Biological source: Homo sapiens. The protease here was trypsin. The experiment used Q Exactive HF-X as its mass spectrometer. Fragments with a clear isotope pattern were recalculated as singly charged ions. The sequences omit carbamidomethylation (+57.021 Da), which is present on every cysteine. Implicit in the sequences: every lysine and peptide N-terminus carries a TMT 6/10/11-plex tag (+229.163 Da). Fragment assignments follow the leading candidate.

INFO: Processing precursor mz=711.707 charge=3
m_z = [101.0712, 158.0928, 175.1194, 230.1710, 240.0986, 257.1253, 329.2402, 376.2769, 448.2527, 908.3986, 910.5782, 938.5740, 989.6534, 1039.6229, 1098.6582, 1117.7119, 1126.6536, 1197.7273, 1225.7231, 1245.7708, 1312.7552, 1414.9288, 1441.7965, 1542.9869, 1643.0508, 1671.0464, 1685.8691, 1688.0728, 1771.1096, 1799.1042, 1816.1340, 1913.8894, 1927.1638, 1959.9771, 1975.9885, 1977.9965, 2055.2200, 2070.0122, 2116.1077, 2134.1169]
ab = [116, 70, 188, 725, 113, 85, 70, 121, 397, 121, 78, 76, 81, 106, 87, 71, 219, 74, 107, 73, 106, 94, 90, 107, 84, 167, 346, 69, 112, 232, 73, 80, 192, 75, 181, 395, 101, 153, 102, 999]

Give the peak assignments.
230.1710 [whole tag] | 448.2527 [y4+] | 1685.8691 [b11+] | 1126.6536 [b6+] | 175.1194 [y1+] | 908.3986 [y8+] | 1225.7231 [b7+] | 1039.6229 [b5+] | 1312.7552 [b8+] | 1441.7965 [b9+] | 1098.6582 [a6+] | 910.5782 [a4+] | 938.5740 [b4+] | 1197.7273 [a7+] | 158.0928 [y1-NH3+]

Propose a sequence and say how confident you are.
YKSTTSVSEEDVSSR
Reliability: 0.99
Next best: none

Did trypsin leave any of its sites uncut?
Yes; the enzyme missed 1, after K2.